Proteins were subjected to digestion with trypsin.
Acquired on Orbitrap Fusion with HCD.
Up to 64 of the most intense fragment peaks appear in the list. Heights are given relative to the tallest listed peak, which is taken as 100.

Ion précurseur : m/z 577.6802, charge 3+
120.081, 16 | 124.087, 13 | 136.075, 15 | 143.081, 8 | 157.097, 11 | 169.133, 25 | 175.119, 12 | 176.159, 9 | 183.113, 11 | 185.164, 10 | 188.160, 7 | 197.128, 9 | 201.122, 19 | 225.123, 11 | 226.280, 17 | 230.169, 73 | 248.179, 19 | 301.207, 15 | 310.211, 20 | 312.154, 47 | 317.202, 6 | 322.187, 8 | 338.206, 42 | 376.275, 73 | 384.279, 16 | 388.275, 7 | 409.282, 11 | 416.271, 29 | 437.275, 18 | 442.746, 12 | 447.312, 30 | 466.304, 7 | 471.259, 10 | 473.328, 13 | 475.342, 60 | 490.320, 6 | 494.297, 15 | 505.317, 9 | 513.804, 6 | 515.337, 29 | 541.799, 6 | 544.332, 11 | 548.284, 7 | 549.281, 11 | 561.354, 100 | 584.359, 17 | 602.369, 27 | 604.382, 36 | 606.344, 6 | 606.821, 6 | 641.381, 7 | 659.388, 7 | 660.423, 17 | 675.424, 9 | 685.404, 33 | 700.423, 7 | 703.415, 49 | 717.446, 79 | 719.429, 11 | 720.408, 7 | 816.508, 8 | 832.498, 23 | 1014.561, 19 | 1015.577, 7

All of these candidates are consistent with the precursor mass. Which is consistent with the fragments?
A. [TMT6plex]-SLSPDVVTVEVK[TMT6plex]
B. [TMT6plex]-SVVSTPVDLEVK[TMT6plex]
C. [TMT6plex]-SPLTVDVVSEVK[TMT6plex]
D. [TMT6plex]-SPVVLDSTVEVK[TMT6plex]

B ([TMT6plex]-SVVSTPVDLEVK[TMT6plex]). Count the b and y ions that match: 4 for A, 10 for B, 5 for C and 5 for D.

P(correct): 99%
Matched peaks: 230.169 [cleaved tag] | 376.275 [y1+] | 475.342 [y2+] | 703.415 [b5+] | 312.154 [PVD internal] | 604.382 [y3+] | 685.404 [b5-H2O+] | 416.271 [b2+] | 515.337 [b3+] | 602.369 [b4+] | 832.498 [y5+] | 1014.561 [b8+] | 584.359 [b4-H2O+] | 675.424 [a5+] | 388.275 [a2+] | 317.202 [b1+]